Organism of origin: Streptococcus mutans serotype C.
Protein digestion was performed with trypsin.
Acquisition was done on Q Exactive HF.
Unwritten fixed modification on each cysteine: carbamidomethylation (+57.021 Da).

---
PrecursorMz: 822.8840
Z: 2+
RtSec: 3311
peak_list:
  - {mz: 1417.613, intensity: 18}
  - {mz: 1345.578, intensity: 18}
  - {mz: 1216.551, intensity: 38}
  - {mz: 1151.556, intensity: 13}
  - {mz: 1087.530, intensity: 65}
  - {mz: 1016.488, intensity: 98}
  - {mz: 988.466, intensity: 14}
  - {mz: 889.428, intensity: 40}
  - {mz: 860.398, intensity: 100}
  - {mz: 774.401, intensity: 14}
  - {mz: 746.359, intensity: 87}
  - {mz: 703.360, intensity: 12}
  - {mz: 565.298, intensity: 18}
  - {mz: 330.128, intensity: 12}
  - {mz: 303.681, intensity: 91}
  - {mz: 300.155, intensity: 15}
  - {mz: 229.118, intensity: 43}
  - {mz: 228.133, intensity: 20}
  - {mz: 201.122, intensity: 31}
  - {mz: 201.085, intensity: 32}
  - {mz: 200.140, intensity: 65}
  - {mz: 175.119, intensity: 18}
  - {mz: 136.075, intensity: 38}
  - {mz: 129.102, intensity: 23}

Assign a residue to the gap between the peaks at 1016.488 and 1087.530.
The difference is 71.042, which corresponds to alanine (A), residue mass 71.037.

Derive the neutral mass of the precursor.
1643.753 Da. Working: subtract the proton mass 1.00728 from the m/z, then multiply by 2.

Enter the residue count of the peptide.
15 amino acid residues.

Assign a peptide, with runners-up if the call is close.
DLAEEAGVNPNTMQR, 0.99

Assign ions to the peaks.
m/z 175.119: y1
m/z 201.085: int AE
m/z 201.122: a2
m/z 228.133: int AGV
m/z 229.118: b2
m/z 300.155: b3
m/z 330.128: int AEE
m/z 746.359: y6
m/z 860.398: y7
m/z 1016.488: y9
m/z 1087.530: y10

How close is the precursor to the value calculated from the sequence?
With a calculated m/z of 822.8859, the error comes to -2.4 ppm.

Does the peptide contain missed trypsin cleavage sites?
None present.

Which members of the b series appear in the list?
b2 and b3.

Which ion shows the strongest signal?
The ion y7 accounts for m/z 860.398: the last 7 residues (NPNTMQR), charge 1+.